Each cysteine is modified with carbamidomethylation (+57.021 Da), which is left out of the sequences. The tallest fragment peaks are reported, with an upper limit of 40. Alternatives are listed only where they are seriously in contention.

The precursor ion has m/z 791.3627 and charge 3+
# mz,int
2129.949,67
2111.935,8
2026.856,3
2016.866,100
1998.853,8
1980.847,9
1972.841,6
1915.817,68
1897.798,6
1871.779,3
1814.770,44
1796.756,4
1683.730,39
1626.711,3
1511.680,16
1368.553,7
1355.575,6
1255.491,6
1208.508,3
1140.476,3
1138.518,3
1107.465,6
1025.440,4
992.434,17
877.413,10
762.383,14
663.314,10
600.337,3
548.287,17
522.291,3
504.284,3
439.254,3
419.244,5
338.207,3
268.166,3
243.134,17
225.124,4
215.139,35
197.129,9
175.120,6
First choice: ELLTTMGDRFTDDDVDEMLR [almost certain, 99%]
Molecular formula: C98H158N26O38S2; Calculated monoisotopic mass: 2371.0672 Da; Share of listed intensity explained: 89%; Backbone bonds with an ion: 17 of 19; Protein match: Myosin regulatory light chain sqh (LOC118274584, A0A2H1W6X1); Protein positions: 127-146; Organism: Spodoptera frugiperda; Residues the ladder does not order: E1-L2, M18-L19
Peak assignments:
m/z 175.120: y1
m/z 215.139: a2
m/z 225.124: b2-H2O
m/z 243.134: b2
m/z 338.207: b3-H2O
m/z 419.244: y3
m/z 439.254: b4-H2O
m/z 548.287: y4
m/z 663.314: y5
m/z 762.383: y6
m/z 877.413: y7
m/z 992.434: y8
m/z 1107.465: y9
m/z 1208.508: y10
m/z 1355.575: y11
m/z 1511.680: y12
m/z 1626.711: y13
m/z 1683.730: y14
m/z 1796.756: y15-H2O
m/z 1814.770: y15
m/z 1897.798: y16-H2O
m/z 1915.817: y16
m/z 1998.853: y17-H2O
m/z 2016.866: y17
m/z 2111.935: y18-H2O
m/z 2129.949: y18

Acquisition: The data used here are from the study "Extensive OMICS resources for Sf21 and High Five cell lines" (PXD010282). The study's record names Spodoptera frugiperda and Trichoplusia ni. The sample: strain: High Five; material: cells; extract: tryptic peptides, high pH reversed-phase prefractionated; method: MaxQuant Andromeda peak list, HCD FTMS. The protease here was trypsin. Fragment m/z values are singly charged equivalents where a charge could be assigned, and as recorded otherwise.